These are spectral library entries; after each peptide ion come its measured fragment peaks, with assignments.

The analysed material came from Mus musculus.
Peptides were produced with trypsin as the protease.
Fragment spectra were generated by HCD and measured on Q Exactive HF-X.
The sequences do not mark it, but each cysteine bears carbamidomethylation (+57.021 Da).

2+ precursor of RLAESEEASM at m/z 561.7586
102.055 22 Imm-E
104.053 31 Imm-M
110.072 37
120.081 9
129.103 100
130.087 15
133.032 10
136.076 32
147.113 27
150.059 76 y1
157.134 61
159.076 9
175.120 22
185.129 31
189.087 7
195.088 10
215.140 7
216.293 14
217.082 8
219.080 10 y2-18
237.091 68 y2
251.150 6
275.209 11
290.116 7 y3-18
303.917 9
312.156 7
331.209 10
408.199 7 b7^2+
470.277 13 b4
495.728 27
501.302 9
504.287 11
552.758 9 prec-18^2+
553.286 9
569.303 9
608.353 29
622.330 14
633.334 16
671.406 7
686.348 32 b6
687.363 14
695.347 15
727.862 10
728.367 10
746.420 18
764.350 7
787.390 9 a7
792.376 10
794.413 9
801.457 11
809.390 26
815.390 74 b7
848.425 11
858.434 21 a8
859.462 7
886.427 70 b8
921.409 9
928.502 7
938.435 42
945.467 10 a9
955.443 13 b9-18
973.458 31 b9
985.538 9
990.446 13
Certainty: high

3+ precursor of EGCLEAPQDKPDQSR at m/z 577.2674
102.055 13 a1
112.087 4 Imm-R-17
115.087 3
129.103 8
133.043 7 Imm-C(cam)
155.082 5
157.108 4 y1-18
159.076 3 a2
170.045 3
173.092 9
175.119 14 y1
183.077 8
183.149 7
187.072 32 b2
201.087 7
211.144 5
212.103 6
255.145 21
258.109 9
270.108 4
272.135 5
272.171 19
303.935 11
329.092 18 b3-18
341.146 7 int. PQD
347.101 4 b3
359.156 3
369.140 4
385.196 48
387.151 8
394.188 11
401.214 3
490.244 60
498.221 3
499.257 7
500.284 9
535.765 26 y9^2+
548.227 4
550.226 26
562.741 7
568.742 8
569.235 46
571.285 19 y10^2+
602.289 8 y5
605.271 25
615.309 3
626.802 5 y11-18^2+
635.807 9 y11^2+
648.227 4
665.253 54
672.329 7
692.348 7 y12^2+
730.384 3 y6
769.384 100
787.370 24
796.292 4
855.333 3
865.314 3
883.334 23
884.354 6
955.451 10
980.375 3
998.391 9
1095.445 5
Certainty: high

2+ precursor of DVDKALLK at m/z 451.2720
102.055 15
110.072 11
129.102 69 y1-18
130.087 37 y1-17
136.076 77
147.113 58 y1
153.102 6
155.082 21
157.097 11
173.092 16
173.129 11
175.119 17
183.077 11
187.108 100 a2
196.145 12
197.130 17
201.106 9
201.125 11
215.103 20 b2
215.902 8
244.129 7
246.181 6
249.160 30
260.196 14 y2
262.151 13
286.176 7
288.204 11
344.224 10 y6^2+
352.864 15
385.214 75
393.759 13 y7^2+
417.245 6
428.252 11 int. DKAL
430.240 8
440.735 7
442.757 9 prec-17^2+
444.319 13 y4
454.733 8
473.247 13
474.249 25
480.266 14
490.268 11
528.792 81
529.268 25 b5
535.244 6
538.272 14
541.334 13
546.287 7
547.291 10
560.312 6
571.347 18
572.417 12 y5
577.318 47
642.347 17 b6
644.354 16
645.357 28
658.326 6
676.334 11
687.440 56 y6
744.427 16
746.379 23
755.425 6 b7
771.434 8
828.486 16
Certainty: high